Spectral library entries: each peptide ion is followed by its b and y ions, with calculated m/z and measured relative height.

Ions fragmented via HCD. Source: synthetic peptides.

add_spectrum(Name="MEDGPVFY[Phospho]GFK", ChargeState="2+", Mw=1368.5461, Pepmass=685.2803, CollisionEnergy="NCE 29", msms=[(147.113, 80, "y1+"), (261.090, 410, "b2+"), (294.181, 30, "y2+"), (351.203, 120, "y3+"), (376.117, 190, "b3+"), (433.139, 60, "b4+"), (469.215, 210, "y7++"), (497.725, 80, "y8++"), (555.239, 50, "y9++"), (594.232, 320, "y4+"), (619.760, 30, "y10++"), (629.260, 40, "b6+"), (741.301, 699, "y5+"), (840.369, 120, "y6+"), (937.422, 490, "y7+"), (994.443, 679, "y8+"), (1109.470, 999, "y9+"), (1238.513, 140, "y10+")])

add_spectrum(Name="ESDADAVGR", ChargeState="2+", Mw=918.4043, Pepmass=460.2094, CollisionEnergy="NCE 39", msms=[(175.119, 639, "y1+"), (217.082, 130, "b2+"), (232.140, 490, "y2+"), (331.209, 350, "y3+"), (402.246, 999, "y4+"), (517.273, 609, "y5+"), (588.310, 360, "y6+"), (703.337, 250, "y7+"), (790.369, 70, "y8+")])

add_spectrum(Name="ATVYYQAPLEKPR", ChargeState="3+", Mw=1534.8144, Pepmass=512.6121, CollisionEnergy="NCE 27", msms=[(173.092, 210, "b2+"), (272.160, 60, "b3+"), (370.227, 140, "y6++"), (400.267, 40, "y3+"), (405.745, 110, "y7++"), (435.224, 20, "b4+"), (469.775, 150, "y8++"), (529.309, 30, "y4+"), (551.306, 709, "y9++"), (632.832, 999, "b11++"), (642.393, 20, "y5+"), (682.372, 470, "y11++"), (732.896, 40, "y12++"), (739.446, 340, "y6+"), (810.483, 160, "y7+"), (938.542, 70, "y8+"), (1101.605, 30, "y9+")])

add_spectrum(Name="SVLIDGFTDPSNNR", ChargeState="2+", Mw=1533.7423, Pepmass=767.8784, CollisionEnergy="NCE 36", msms=[(175.119, 40, "y1+"), (187.108, 350, "b2+"), (289.162, 20, "y2+"), (300.192, 210, "b3+"), (490.237, 10, "y4+"), (587.290, 999, "y5+"), (702.317, 30, "y6+"), (803.364, 70, "y7+"), (950.433, 30, "y8+"), (1007.454, 160, "y9+"), (1122.481, 180, "y10+"), (1235.565, 50, "y11+"), (1348.649, 20, "y12+")])

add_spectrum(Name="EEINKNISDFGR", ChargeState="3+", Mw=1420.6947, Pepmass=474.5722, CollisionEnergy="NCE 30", msms=[(175.119, 70, "y1+"), (232.140, 80, "y2+"), (259.092, 80, "b2+"), (291.138, 10, "y5++"), (372.177, 20, "b3+"), (379.209, 500, "y3+"), (494.236, 440, "y4+"), (525.770, 50, "y9++"), (581.268, 999, "y5+"), (614.314, 20, "b5+"), (694.352, 110, "y6+"), (728.357, 20, "b6+"), (808.395, 90, "y7+")])

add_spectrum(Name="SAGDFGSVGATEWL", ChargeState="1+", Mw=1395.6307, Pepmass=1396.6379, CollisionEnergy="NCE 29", msms=[(159.076, 105, "b2+"), (318.181, 500, "y2+"), (331.125, 342, "b4+"), (478.193, 184, "b5+"), (535.215, 526, "b6+"), (548.271, 131, "y4+"), (622.247, 565, "b7+"), (721.315, 999, "b8+"), (775.398, 342, "y7+"), (778.337, 368, "b9+"), (849.374, 513, "b10+"), (919.452, 131, "y9+"), (950.421, 342, "b11+"), (1079.464, 605, "b12+"), (1265.543, 302, "b13+")])

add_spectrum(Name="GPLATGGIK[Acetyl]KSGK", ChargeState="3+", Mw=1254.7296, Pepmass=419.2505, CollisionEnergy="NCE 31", msms=[(147.113, 90, "y1+"), (155.081, 979, "b2+"), (204.134, 90, "y2+"), (268.166, 180, "b3+"), (291.166, 240, "y3+"), (295.187, 70, "y5++"), (339.203, 40, "b4+"), (351.729, 60, "y6++"), (380.240, 210, "y7++"), (408.751, 639, "y8++"), (419.261, 310, "y4+"), (459.274, 999, "y9++"), (494.793, 739, "y10++"), (497.272, 30, "b6+"), (551.335, 390, "y11++"), (589.367, 559, "y5+"), (702.451, 100, "y6+"), (759.472, 190, "y7+"), (816.494, 539, "y8+"), (917.541, 270, "y9+"), (988.579, 60, "y10+")])

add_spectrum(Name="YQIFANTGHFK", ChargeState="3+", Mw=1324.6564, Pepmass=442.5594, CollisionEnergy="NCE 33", msms=[(147.113, 150, "y1+"), (216.124, 30, "y3++"), (244.634, 20, "y4++"), (292.129, 999, "b2+"), (294.181, 360, "y2+"), (295.158, 50, "y5++"), (352.180, 40, "y6++"), (387.698, 80, "y7++"), (405.213, 230, "b3+"), (431.240, 220, "y3+"), (461.233, 140, "y8++"), (488.262, 330, "y4+"), (517.775, 20, "y9++"), (552.282, 30, "b4+"), (589.309, 370, "y5+"), (623.319, 20, "b5+"), (703.352, 370, "y6+"), (774.389, 629, "y7+"), (921.458, 350, "y8+")])

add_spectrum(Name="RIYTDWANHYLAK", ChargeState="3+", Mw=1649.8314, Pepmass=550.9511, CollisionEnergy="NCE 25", msms=[(147.113, 260, "y1+"), (218.150, 130, "y2+"), (316.182, 90, "y5++"), (331.234, 60, "y3+"), (373.203, 100, "y6++"), (408.722, 150, "y7++"), (418.208, 20, "b6++"), (453.727, 30, "b7++"), (494.297, 160, "y4+"), (501.761, 909, "y8++"), (534.303, 70, "b4+"), (559.275, 30, "y9++"), (579.278, 270, "b9++"), (609.799, 20, "y10++"), (631.356, 180, "y5+"), (649.330, 999, "b5+"), (660.810, 380, "b10++"), (717.352, 460, "b11++"), (745.399, 569, "y6+"), (752.870, 639, "b12++"), (816.436, 200, "y7+"), (835.410, 180, "b6+"), (906.447, 120, "b7+"), (1020.490, 120, "b8+")])

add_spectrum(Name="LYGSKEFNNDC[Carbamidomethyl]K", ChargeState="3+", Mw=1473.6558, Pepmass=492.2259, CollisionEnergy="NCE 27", msms=[(147.113, 30, "y1+"), (277.155, 80, "b2+"), (307.143, 220, "y2+"), (422.170, 20, "y3+"), (527.735, 90, "y8++"), (536.213, 40, "y4+"), (571.251, 70, "y9++"), (599.761, 999, "y10++"), (650.256, 60, "y5+"), (681.293, 629, "y11++"), (797.325, 90, "y6+"), (926.367, 100, "y7+")])